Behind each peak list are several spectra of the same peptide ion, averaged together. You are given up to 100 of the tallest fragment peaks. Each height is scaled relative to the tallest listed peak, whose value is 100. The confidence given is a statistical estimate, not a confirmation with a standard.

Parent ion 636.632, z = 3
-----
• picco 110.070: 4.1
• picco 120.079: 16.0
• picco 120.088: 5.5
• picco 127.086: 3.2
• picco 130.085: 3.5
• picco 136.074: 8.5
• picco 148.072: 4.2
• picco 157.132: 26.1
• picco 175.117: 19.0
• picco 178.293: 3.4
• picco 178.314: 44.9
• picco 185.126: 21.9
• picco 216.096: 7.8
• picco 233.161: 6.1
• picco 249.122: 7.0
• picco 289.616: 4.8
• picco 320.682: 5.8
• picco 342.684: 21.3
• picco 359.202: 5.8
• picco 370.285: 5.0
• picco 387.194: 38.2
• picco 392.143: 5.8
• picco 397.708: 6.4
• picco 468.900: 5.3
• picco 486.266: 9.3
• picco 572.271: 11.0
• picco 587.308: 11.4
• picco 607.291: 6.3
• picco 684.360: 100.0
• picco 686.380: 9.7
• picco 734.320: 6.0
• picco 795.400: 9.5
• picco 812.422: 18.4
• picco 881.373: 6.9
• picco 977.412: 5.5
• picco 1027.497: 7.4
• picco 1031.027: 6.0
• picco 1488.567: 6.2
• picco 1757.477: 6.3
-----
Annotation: 175.117 [y1]; 387.194 [y3]; 486.266 [y4]; 587.308 [y5]; 684.360 [y6]; 342.684 [y6++]; 812.422 [y7]; 1027.497 [y9]; 185.126 [b2]; 397.708 [y7-H2O++]; 157.132 [a2]; 216.096 [internal SQ]; 392.143 [internal FED]; 120.079 [F immonium]
Likeliest peptide: ALFEDSAM[Oxidation]SQQPTVPDR [0.99]
Modified residues: oxidation on M8
Monoisotopic mass: 1906.8731 Da
Source protein: Trifunctional NAD biosynthesis/regulator protein NadR (nadR, P27278)
Location: 107-123
Species: Escherichia coli
Residues the ladder does not order: A1-L2, F3-M8, S9-Q10, P15-D16

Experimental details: Sampled organism(s): Escherichia coli. The fragmentation method was HCD.